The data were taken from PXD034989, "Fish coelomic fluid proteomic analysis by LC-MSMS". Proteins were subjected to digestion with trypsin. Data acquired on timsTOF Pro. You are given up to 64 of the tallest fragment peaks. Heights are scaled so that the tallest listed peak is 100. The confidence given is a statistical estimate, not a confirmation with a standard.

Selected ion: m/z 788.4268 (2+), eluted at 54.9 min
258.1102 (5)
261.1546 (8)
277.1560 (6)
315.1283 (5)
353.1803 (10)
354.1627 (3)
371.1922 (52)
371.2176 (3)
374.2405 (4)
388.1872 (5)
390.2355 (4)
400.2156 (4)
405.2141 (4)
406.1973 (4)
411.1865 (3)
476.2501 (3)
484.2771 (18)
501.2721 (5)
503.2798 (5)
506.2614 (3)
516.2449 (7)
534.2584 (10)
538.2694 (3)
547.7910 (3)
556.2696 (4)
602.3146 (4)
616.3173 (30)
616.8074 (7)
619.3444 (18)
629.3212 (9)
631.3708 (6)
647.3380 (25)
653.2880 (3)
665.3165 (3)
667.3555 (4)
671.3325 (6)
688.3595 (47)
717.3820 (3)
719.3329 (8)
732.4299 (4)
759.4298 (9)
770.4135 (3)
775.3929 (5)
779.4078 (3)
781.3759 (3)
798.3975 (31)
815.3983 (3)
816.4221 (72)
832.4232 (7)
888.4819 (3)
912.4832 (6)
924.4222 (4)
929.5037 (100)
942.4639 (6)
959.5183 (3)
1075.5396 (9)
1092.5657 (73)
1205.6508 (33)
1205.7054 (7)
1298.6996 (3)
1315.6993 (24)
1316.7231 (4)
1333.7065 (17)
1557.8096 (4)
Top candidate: LEQLYLQANEINK
Est. probability: 0.99
Modified residues: none
Formula: C70H114N18O23
Monoisotopic mass: 1574.8304 Da
Error: +5.5 ppm
Bond coverage: 10 of 12
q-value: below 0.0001
Protein: Lumican (lum, A0A8C9YRR8)
Residues: 280-292
Observed mass: 1574.839 Da
Residues the ladder does not order: L1-E2, N12-K13
Peak annotations: 258.1102 internal-EQ; 261.1546 y2; 277.1560 internal-LY; 315.1283 internal-ANE; 353.1803 b3-H2O; 354.1627 b3-NH3; 371.1922 b3; 374.2405 y3; 390.2355 internal-LYL; 405.2141 internal-QLY; 476.2501 internal-YLQA; 484.2771 b4; 503.2798 y4; 534.2584 internal-EQLY; 538.2694 y9-NH3^2+; 619.3444 a5; 629.3212 b5-H2O; 647.3380 b5; 667.3555 y11^2+; 671.3325 y6-NH3; 688.3595 y6; 779.4078 precursor-H2O^2+; 798.3975 y7-H2O; 816.4221 y7; 888.4819 b7; 912.4832 y8-NH3; 929.5037 y8; 959.5183 b8; 1075.5396 y9-NH3; 1092.5657 y9; 1205.6508 y10; 1315.6993 b11; 1333.7065 y11